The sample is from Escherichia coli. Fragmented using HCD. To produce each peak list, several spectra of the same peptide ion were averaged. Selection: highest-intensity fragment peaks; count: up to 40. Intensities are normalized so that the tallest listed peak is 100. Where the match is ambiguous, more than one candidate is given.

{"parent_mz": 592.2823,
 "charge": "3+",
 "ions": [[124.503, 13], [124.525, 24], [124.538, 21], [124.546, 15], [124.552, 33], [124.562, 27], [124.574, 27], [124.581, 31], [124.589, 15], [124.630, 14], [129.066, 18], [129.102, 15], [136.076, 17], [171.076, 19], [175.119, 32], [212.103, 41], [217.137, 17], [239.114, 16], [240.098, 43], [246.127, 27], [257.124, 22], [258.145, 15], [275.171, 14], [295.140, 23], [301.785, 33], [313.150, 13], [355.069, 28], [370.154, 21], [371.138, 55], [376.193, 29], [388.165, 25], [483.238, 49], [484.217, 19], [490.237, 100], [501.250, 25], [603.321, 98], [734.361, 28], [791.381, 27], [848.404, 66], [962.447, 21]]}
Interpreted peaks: 175.119 (y(1)), 376.193 (y(3)), 490.237 (y(4)), 603.321 (y(5)), 734.361 (y(6)), 791.381 (y(7)), 848.404 (y(8)), 962.447 (y(9)), 257.124 (b(2)), 388.165 (b(3)), 501.250 (b(4)), 239.114 (b(2)-18), 240.098 (b(2)-17), 370.154 (b(3)-18), 371.138 (b(3)-17), 483.238 (b(4)-18), 212.103 (int(PN)), 295.140 (int(PNT-18)), 313.150 (int(PNT)), 484.217 (int(PNTNG))
Likeliest peptide: QQMLPNTNGGMLNSNR
Confidence in the match: near certain, 99%
Chemical formula: C70H119N25O25S2
Monoisotopic mass: 1773.8250 Da